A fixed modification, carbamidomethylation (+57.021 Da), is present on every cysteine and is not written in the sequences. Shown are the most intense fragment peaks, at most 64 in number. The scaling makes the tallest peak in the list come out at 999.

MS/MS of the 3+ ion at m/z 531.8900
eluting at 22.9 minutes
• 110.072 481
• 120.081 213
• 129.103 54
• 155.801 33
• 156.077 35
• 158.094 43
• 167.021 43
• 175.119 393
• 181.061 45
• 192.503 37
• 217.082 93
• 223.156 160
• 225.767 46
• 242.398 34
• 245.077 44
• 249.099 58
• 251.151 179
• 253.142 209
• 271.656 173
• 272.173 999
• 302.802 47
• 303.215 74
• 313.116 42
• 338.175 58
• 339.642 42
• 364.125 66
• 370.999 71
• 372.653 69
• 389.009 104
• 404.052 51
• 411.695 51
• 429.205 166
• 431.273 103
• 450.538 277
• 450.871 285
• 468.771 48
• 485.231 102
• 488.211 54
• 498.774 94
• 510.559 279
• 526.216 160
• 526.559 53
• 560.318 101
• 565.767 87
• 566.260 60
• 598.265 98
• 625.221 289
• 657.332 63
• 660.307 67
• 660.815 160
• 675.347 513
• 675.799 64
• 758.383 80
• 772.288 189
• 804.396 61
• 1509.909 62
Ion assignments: {"immonium H": 110.07, "immonium F": 120.08, "y(1)-NH3": 158.09, "y(1)": 175.12, "a(2)": 217.08, "b(2)": 245.08, "y(4)-H2O++": 271.66, "y(2)": 303.22, "b(5)++": 313.12, "y(5)++": 338.18, "b(3)-H2O": 364.13, "y(6)++": 411.70, "y(3)": 431.27, "y(10)+++": 450.54, "y(10)+++ isotope": 450.87, "y(7)++": 485.23, "prec-CH4SO+++": 510.56, "prec-NH3+++": 526.22, "y(4)": 560.32, "y(9)-NH3++": 598.27, "b(5)": 625.22, "y(5)-H2O": 657.33, "y(5)": 675.35, "y(6)-CH4SO": 758.38, "b(6)": 772.29}
Candidate: DEHQDFM[Oxidation]DEQKR
Assignment confidence: 0.90
Modifications: oxidation on M7
Bond coverage: 8 of 11
From protein: Small ribosomal subunit protein mS33 (MRPS33, Q9Y291)
Residues: 73-84
Taxon: Homo sapiens
Order not shown by the fragments: D1-E2, H3-D5

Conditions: Sample species: Homo sapiens. Digestion was done with trypsin. Fragmentation was carried out by HCD.